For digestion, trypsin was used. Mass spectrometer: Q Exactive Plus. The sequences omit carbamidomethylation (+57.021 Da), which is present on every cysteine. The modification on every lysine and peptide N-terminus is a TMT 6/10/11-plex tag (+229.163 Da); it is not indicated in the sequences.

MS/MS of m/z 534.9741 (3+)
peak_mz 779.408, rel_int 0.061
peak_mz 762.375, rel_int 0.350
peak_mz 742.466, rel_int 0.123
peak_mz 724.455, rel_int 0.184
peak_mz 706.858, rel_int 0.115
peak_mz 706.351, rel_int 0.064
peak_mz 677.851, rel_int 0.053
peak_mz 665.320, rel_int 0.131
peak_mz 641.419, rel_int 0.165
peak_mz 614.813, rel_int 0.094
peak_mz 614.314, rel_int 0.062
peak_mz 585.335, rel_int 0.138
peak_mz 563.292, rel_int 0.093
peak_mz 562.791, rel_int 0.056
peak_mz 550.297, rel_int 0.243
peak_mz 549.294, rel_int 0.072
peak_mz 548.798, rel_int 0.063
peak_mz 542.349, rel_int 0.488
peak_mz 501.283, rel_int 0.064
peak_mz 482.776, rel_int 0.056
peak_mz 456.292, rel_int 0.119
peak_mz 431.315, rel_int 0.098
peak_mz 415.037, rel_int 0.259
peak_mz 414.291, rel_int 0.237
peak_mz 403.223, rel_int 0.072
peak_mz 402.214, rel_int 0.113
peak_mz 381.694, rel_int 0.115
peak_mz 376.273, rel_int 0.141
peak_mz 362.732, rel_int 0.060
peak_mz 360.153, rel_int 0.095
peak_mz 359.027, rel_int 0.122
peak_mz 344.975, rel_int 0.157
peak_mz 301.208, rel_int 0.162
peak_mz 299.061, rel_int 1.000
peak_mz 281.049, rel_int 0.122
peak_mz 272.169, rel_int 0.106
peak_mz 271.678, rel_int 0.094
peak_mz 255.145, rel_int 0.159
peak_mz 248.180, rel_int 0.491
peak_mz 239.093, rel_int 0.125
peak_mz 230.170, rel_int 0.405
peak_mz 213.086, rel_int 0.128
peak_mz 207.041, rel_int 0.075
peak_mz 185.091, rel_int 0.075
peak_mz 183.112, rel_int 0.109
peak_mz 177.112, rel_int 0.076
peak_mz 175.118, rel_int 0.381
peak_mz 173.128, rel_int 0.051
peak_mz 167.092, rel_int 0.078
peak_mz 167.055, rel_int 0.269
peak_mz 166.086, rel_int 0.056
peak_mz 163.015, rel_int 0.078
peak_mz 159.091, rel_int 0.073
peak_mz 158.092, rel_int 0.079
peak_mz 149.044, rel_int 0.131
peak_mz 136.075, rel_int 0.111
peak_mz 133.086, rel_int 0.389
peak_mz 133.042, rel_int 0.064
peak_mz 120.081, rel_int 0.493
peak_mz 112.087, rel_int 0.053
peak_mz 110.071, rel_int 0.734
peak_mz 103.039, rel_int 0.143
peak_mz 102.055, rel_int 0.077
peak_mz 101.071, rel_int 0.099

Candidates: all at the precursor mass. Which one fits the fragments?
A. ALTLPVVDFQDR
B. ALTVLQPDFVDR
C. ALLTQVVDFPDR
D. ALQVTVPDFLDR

ALQVTVPDFLDR, option D. b and y ions matched: 3 for A, 3 for B, 3 for C and 11 for D.

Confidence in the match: high
Matched peaks:
175.118 → y_1
403.223 → y_3
550.297 → y_4
665.320 → y_5
762.375 → y_6
381.694 → y_6++
301.208 → b_1
414.291 → b_2
542.349 → b_3
641.419 → b_4
742.466 → b_5
158.092 → y_1-NH3
724.455 → b_5-H2O
360.153 → int PDF
101.071 → imm Q
112.087 → imm R-NH3
120.081 → imm F
230.170 → tag ion